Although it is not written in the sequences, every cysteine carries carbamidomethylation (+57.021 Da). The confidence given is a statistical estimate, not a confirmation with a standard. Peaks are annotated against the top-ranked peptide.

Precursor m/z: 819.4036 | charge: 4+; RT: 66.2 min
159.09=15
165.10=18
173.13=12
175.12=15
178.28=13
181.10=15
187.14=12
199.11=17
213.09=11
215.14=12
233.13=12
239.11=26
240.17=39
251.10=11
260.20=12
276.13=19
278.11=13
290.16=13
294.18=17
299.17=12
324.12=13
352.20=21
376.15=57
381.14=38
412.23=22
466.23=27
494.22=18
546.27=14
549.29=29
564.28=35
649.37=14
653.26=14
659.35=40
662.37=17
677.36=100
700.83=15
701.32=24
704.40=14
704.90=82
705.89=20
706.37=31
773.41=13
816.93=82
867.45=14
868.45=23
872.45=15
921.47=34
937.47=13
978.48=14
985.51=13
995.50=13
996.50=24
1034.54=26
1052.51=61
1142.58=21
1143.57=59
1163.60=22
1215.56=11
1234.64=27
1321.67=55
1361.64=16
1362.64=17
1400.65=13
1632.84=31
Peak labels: y3 +HQK at 412.23; y4 +H at 549.29; y5 +L at 662.37; y7 +MQ at 921.47; y9 +EI at 1163.60; y10 +A at 1234.64; y11 +S at 1321.67; y14 +PTI at 1632.84; y14^2 at 816.93; b2 +HT at 239.11; b3 +L at 352.20; b5 +PD at 564.28; b6 +L at 677.36; b8 +PY at 937.47; b9 +D at 1052.51; b10 +Y at 1215.56; b12^2 +DA at 701.32; y6-NH3 at 773.41; y15-NH3^2 at 872.45; b5-H2O at 546.27; b6-H2O at 659.35; a6 at 649.37; internal-PT-H2O at 181.10; internal-TL-CO at 187.14; internal-PT at 199.11; internal-PD at 213.09; internal-TL at 215.14; internal-PYD at 376.15
Likeliest peptide: HTLPDLPYDYDALQPTISAEIMQLHHQK (prob. 0.90)
Mods: none
Calculated monoisotopic mass: 3273.6128 Da
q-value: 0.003
Order taken from the database: H1-T2, P4-D5, P7-Y8, D11-A12, L13-Q14, P15-I17, E20-I21, M22-Q23, H26-K28

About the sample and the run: Metaproteomic survey of the coral holobiont in nine reef-building coral species sampled as apparently healthy colonies or colonies with Stony Coral Tissue Loss Disease (SCTLD), to find molecular traits of disease progression shared across species. The runs here cover six species. The sample: organism: Meandrina meandrites; material: coral nubbin (tissue with skeleton). Proteins were proteolysed with trypsin. These spectra were measured on Orbitrap Fusion Lumos.